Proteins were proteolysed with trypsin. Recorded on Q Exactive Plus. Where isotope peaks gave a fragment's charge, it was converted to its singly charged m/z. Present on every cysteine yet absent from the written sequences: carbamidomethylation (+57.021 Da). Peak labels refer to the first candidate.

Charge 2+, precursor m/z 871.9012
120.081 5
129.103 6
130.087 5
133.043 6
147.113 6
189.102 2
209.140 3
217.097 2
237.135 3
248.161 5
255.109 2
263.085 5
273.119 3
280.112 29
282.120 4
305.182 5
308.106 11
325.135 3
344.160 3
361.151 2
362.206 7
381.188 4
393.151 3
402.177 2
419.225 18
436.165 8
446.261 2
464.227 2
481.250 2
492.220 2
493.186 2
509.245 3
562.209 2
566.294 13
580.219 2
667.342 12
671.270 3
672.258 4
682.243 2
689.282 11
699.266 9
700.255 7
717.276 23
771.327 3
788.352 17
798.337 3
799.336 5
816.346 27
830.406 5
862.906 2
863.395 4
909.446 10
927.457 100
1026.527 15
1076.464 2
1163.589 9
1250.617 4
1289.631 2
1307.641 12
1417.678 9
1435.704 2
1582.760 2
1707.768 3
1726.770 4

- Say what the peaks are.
  - 147.113: y1 +K
- 248.161: y2 +T
- 305.182: y3 +G
- 362.206: y4 +G
- 419.225: y5 +G
- 566.294: y6 +F
- 667.342: y7 +T
- 830.406: y8 +Y
- 927.457: y9 +P
- 1026.527: y10 +V
- 1163.589: y11 +H
- 1250.617: y12 +S
- 1307.641: y13 +G
- 1435.704: y14 +Q
- 1582.760: y15 +F
- 308.106: b2 +CF
- 436.165: b3 +Q
- 493.186: b4 +G
- 580.219: b5 +S
- 717.276: b6 +H
- 816.346: b7 +V
- 1076.464: b9 +PY
- 129.103: y1-H2O
- 130.087: y1-NH3
- 909.446: y9-H2O
- 1289.631: y13-H2O
- 1417.678: y14-H2O
- 562.209: b5-H2O
- 699.266: b6-H2O
- 700.255: b6-NH3
- 798.337: b7-H2O
- 133.043: a1
- 280.112: a2
- 689.282: a6
- 788.352: a7
- 863.395: precursor-NH3++
- 209.140: int. HV-CO
- 237.135: int. HV
- 255.109: int. QGS-H2O
- 273.119: int. QGS
- 282.120: int. GSH
- 381.188: int. GSHV
- 120.081: imm. F

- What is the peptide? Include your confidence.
  - CFQGSHVPYTFGGGTK (prob. 0.99)

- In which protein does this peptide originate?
  Anti-HIV fusion peptide monocolonal anitbody light chain vFP7.03 (A0A2S0DFH2), residues 93 to 108 (not unique: other genes encoding it, 6).